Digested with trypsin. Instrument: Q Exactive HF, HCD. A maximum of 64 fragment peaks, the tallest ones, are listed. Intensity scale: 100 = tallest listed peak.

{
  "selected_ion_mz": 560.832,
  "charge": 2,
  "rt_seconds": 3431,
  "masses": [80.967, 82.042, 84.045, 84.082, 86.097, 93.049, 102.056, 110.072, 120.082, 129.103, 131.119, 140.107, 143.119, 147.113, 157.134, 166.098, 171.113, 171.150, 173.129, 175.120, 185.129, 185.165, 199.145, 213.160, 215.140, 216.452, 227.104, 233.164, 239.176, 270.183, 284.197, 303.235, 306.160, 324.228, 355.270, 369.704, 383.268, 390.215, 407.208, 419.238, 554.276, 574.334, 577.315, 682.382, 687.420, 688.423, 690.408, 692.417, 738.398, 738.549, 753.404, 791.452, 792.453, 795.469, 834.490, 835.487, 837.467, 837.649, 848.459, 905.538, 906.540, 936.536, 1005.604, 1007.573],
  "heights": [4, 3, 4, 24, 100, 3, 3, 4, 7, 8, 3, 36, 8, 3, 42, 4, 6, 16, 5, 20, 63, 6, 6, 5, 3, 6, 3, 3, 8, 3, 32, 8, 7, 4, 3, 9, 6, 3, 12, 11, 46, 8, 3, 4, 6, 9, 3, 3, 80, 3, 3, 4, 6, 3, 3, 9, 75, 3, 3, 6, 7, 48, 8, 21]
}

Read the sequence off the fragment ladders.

Taking the precursor at m/z 560.832 with its charge of 2+, we get a neutral mass of 1119.649 Da.

Take water plus a proton (19.018) as the start and read the y series from the C-terminus:
y1 175.120: +156.102 = R
y2 306.160: +131.040 = M
y3 407.208: +101.048 = T
y4 554.276: +147.068 = F
y? 738.398: +184.122 = a gap, perhaps A + L/I
y? 837.467: +99.069 = V
y? 936.536: +99.069 = V
y? 1007.573: +71.037 = A
How far from the last y ion to MH+? 113.08 = L/I

b ions in order from the N-terminus, measured from a proton (1.007):
b2 185.129: +184.122 = a gap, perhaps A + L/I
b3 284.197: +99.068 = V
b4 383.268: +99.071 = V

What the steps support is LAVV(184.122 Da)FTMR; they leave the rest open. L = Leu or Ile.

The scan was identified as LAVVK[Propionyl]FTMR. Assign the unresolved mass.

184.122 = K[Propionyl] (calculated 184.121)
The peptide's calculated mass is 1119.647 Da.

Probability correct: 90%
Peak assignments:
immonium L/I 86.097
immonium F 120.082
internal AV-CO 143.119
a2 157.134
internal AV 171.113
internal VV-CO 171.150
y1 175.120
b2 185.129
internal VV 199.145
internal AVV 270.183
b3 284.197
y2 306.160
a4 355.270
y5++ 369.704
b4 383.268
y3 407.208
y6++ 419.238
y4 554.276
y5 738.398
y6 837.467
y7 936.536
y8 1007.573